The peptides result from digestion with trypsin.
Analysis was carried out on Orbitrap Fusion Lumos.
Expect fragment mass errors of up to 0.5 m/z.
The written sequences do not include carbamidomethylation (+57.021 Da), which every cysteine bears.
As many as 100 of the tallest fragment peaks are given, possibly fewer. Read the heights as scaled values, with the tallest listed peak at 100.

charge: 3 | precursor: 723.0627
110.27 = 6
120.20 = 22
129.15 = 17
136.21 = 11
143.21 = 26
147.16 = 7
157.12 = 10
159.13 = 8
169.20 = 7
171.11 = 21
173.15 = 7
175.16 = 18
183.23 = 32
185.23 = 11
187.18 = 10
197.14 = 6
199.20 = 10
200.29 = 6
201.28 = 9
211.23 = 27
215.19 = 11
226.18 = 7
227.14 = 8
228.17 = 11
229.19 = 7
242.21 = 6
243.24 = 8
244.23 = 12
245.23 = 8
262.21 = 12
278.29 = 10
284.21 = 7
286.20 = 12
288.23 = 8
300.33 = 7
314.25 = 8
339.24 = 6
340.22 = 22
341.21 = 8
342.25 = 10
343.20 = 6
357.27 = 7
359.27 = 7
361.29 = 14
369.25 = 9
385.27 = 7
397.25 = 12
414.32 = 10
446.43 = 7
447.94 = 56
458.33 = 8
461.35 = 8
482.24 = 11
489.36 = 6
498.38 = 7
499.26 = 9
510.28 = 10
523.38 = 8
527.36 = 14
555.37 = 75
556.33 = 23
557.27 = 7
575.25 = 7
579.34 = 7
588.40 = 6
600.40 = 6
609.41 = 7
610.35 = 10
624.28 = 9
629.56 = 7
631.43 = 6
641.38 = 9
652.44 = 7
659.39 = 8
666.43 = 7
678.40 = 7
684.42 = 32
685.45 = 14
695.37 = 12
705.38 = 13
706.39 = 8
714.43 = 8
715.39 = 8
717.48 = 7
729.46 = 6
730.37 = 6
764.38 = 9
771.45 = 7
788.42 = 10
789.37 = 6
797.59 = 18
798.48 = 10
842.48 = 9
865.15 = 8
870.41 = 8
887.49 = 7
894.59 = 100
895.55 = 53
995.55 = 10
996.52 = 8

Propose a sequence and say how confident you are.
{"GLENINFVVDATPLEPVALR": "99%"}

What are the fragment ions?
| m/z | ion |
|---|---|
| 120.20 | imm F |
| 143.21 | a2 |
| 157.12 | y1-H2O |
| 171.11 | b2 |
| 175.16 | y1 |
| 278.29 | y5^2+ |
| 288.23 | y2 |
| 300.33 | b3 |
| 342.25 | y3-NH3 |
| 359.27 | y3 |
| 397.25 | b4-NH3 |
| 414.32 | b4 |
| 447.94 | y8^2+ |
| 458.33 | y4 |
| 498.38 | y9^2+ |
| 510.28 | b5-NH3 |
| 527.36 | b5 |
| 555.37 | y5 |
| 556.33 | y5 isotope |
| 641.38 | b6 |
| 666.43 | y6-H2O |
| 684.42 | y6 |
| 685.45 | y6 isotope |
| 771.45 | b7-NH3 |
| 788.42 | b7 |
| 789.37 | b7 isotope |
| 797.59 | y7 |
| 798.48 | y7 isotope |
| 887.49 | b8 |
| 894.59 | y8 |
| 895.55 | y8 isotope |
| 995.55 | y9 |
| 996.52 | y9 isotope |

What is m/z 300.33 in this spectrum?
The peak at m/z 300.33 belongs to b3, i.e. the first 3 residues (GLE), charge 1+.

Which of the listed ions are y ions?
y1, y2, y3, y4, y5, y6, y7, y8 and y9.

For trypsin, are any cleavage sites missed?
Zero missed sites.

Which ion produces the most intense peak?
mz=894.59; ion=y8; description=the last 8 residues (PLEPVALR), charge 1+